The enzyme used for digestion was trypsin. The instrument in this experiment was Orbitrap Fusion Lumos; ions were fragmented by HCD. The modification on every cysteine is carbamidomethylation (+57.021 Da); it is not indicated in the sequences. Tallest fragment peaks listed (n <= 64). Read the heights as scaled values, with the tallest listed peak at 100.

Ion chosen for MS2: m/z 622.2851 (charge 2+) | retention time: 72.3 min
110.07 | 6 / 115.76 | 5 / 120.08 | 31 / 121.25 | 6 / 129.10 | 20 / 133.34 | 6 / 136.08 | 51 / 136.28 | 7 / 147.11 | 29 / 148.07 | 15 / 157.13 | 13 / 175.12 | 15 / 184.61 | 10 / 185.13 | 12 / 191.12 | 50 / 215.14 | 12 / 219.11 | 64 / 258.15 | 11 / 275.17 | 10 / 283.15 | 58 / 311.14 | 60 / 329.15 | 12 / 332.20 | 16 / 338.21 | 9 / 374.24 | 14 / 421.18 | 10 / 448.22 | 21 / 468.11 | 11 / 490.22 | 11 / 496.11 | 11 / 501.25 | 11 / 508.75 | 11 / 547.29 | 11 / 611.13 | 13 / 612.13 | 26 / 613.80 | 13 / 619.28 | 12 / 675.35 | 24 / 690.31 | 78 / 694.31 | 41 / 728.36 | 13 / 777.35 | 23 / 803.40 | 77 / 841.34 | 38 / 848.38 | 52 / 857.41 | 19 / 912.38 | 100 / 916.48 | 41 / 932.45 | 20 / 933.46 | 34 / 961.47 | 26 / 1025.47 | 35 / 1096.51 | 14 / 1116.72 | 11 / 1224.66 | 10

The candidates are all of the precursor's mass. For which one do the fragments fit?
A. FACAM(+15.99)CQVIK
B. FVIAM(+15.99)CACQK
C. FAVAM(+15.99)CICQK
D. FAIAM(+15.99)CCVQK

Answer: D (FAIAM(+15.99)CCVQK). A count of matched b and y ions gives 4 for A, 3 for B, 5 for C and 11 for D.

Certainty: confident
Marked peaks: 120.08 imm(F) | 129.10 y1-H2O | 147.11 y1 | 191.12 a2 | 219.11 b2 | 258.15 y2-NH3 | 275.17 y2 | 332.20 b3 | 374.24 y3 | 421.18 y6 2+ | 468.11 internal-M(+15.99)CC | 694.31 y5 | 777.35 y6-CH4SO | 841.34 y6 | 848.38 y7-CH4SO | 912.38 y7 | 961.47 y8-CH4SO | 1025.47 y8 | 1096.51 y9
Likely also present: EAQLLAEEADR, 2+, precursor 622.81. Ions: 175.12 y1 | 329.15 b3 | 619.28 y5 | 690.31 y6 | 803.40 y7 | 916.48 y8